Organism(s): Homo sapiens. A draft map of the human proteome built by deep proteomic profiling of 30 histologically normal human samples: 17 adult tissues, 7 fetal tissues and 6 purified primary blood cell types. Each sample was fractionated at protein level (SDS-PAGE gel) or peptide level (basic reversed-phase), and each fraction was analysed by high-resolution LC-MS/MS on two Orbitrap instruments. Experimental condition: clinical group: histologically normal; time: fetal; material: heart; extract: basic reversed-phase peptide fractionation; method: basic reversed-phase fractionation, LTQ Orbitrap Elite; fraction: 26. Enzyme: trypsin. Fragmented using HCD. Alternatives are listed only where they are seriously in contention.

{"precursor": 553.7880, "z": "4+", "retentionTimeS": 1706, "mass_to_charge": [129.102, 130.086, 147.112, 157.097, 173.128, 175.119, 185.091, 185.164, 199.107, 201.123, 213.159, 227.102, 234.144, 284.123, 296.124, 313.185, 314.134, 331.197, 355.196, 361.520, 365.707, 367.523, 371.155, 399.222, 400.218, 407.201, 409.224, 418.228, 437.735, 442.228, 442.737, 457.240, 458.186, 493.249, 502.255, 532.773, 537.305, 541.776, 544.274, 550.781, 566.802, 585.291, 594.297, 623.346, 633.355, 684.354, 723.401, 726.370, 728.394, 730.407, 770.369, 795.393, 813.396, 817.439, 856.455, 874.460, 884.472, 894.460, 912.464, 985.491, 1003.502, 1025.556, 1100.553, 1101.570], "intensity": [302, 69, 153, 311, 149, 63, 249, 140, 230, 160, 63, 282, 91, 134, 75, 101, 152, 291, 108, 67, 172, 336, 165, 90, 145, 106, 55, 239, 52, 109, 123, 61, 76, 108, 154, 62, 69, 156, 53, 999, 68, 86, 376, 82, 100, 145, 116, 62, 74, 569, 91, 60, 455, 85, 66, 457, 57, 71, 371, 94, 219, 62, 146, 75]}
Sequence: SPEKIEEVLSPEGSPSKSPSK, secure, 99%
Mods: none | Chemical formula: C95H158N24O36 | Matched intensity: 90% | Source protein: Gamma-adducin (ADD3, Q9UEY8)
Annotation: 129.102 [y1-18]; 130.086 [y1-17]; 147.112 [y1]; 157.097 [a2]; 173.128 [int(LS-28)]; 185.091 [b2]; 185.164 [int(VL-28)]; 199.107 [int(PE-28)]; 201.123 [int(LS)]; 213.159 [int(VL)]; 227.102 [int(PE)]; 234.144 [y2]; 284.123 [int(PEG)]; 296.124 [b3-18]; 313.185 [y3-18]; 314.134 [b3]; 331.197 [y3]; 355.196 [int(PEK)]; 365.707 [y7^2]; 367.523 [y11^3]; 371.155 [int(SPEG)]; 400.218 [y4-18]; 407.201 [b7^2]; 409.224 [y8^2]; 418.228 [y4]; 437.735 [y9^2]; 442.228 [b4]; 493.249 [y10-18^2]; 502.255 [y10^2]; 537.305 [b5-18]; 541.776 [y11-18^2]; 550.781 [y11^2]; 585.291 [y12-18^2]; 594.297 [y12^2]; 633.355 [y6]; 684.354 [b6]; 726.370 [int(PEKIEE)]; 730.407 [y7]; 795.393 [b7-18]; 813.396 [b7]; 817.439 [y8]; 856.455 [y9-18]; 874.460 [y9]; 884.472 [a8]; 894.460 [b8-18]; 912.464 [b8]; 985.491 [y10-18]; 1003.502 [y10]; 1025.556 [b9]; 1100.553 [y11]